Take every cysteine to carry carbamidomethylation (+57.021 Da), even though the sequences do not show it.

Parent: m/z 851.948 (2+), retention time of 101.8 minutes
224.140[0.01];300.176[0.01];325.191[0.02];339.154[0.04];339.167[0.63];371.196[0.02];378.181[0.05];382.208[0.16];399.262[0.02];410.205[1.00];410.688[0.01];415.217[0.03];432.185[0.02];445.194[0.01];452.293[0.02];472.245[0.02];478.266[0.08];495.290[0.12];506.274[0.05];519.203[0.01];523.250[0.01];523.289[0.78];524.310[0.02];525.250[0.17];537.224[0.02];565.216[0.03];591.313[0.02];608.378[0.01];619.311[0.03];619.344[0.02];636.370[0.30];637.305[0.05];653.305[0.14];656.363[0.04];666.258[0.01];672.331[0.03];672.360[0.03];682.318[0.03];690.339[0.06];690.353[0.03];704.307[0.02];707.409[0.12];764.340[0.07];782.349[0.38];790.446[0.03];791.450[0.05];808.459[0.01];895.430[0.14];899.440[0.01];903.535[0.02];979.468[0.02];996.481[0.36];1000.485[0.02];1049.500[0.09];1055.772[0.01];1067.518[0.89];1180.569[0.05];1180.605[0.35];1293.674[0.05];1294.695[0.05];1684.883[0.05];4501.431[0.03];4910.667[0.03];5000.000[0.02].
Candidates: {"[-17.0265]-QLNALIATIEQFCAK": "99%"}
Modifications: cyclisation to pyroglutamate on the N-terminus
Calculated monoisotopic mass: 1701.8760 Da
Bond coverage: 10 of 14
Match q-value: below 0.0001
Labelled peaks: 410.21 = b4 | 1067.52 = y9 | 523.29 = b5 | 339.17 = b3 | 782.35 = y6 | 996.48 = y8 | 1180.61 = y10 | 636.37 = b6 | 525.25 = y4 | 382.21 = a4 | 895.43 = y7 | 653.31 = y5 | 495.29 = a5 | 707.41 = b7 | 1049.50 = y9-H2O | 764.34 = y6-H2O | 1293.67 = y11 | 378.18 = y3 | 415.22 = int(ATIE) | 790.45 = b8-H2O | 371.20 = int(IEQ) | 619.34 = b6-NH3 | 903.54 = b9-H2O | 399.26 = int(LIAT) | 808.46 = b8 | 608.38 = a6

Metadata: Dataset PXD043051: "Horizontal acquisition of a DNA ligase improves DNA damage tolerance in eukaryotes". This one is from Adineta vaga. Conditions of this sample: material: whole animal soluble protein extract. Proteins were subjected to digestion with trypsin. Which instrument? timsTOF Pro.